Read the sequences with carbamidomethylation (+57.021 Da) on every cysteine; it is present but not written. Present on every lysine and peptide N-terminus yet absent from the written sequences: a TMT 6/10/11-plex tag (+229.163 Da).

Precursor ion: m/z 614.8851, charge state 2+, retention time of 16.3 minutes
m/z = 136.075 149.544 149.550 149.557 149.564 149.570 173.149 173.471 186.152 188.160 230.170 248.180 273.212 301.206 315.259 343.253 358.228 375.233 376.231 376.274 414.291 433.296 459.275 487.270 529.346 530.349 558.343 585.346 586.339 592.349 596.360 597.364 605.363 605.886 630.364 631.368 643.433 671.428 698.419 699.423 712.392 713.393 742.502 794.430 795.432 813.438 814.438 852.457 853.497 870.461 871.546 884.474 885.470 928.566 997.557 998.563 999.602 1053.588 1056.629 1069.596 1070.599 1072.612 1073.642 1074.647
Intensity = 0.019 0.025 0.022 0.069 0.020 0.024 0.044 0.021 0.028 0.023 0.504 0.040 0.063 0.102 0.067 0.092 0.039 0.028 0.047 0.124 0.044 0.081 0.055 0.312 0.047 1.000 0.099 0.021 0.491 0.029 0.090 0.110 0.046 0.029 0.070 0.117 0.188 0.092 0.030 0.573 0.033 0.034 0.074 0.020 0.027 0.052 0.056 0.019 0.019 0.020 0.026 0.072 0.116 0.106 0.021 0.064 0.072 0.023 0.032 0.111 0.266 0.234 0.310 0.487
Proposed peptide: AGEVIPGK
Posterior probability: 0.99
Close rivals: none found
Calculated mass: 1227.7593 Da; Precursor error: -2.9 ppm; Explained intensity: 55%; Bonds covered: 7 of 7; Taxon: Chaetomium thermophilum
What each peak is: y_1 at 376.27; y_2 at 433.30; y_3 at 530.35; y_4 at 643.43; y_5 at 742.50; y_6 at 871.55; y_7 at 928.57; b_1 at 301.21; b_2 at 358.23; b_3 at 487.27; b_4 at 586.34; b_5 at 699.42; b_7 at 853.50; a_1 at 273.21; a_3 at 459.28; a_4 at 558.34; a_5 at 671.43; precursor-H2O++ at 605.89; whole tag at 230.17

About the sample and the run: The sample was prepared from Thermochaetoides thermophila. The sample: strain: CGMCC 3.17990; material: mycelium; medium: CCM medium; time: 3 days growth; temperature: 30, 50 and 55 °C mixed in one TMT set; fraction: 5. For digestion, trypsin was used. Peptides were fragmented with HCD and the spectra were recorded on Q Exactive Plus.